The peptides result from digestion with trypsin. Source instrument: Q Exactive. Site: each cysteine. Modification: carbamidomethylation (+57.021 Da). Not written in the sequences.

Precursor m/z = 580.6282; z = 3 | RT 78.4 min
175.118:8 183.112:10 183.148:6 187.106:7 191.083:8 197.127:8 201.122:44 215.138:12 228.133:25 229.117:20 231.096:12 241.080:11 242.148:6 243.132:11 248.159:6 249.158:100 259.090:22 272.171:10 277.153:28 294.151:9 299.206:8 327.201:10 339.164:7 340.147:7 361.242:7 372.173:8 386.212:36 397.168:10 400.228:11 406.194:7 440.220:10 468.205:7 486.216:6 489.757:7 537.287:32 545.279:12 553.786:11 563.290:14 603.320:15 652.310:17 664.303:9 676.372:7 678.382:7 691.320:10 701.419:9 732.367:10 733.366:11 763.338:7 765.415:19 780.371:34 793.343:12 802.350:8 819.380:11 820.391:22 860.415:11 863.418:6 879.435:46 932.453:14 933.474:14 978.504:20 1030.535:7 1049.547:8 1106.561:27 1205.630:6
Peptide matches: unidentified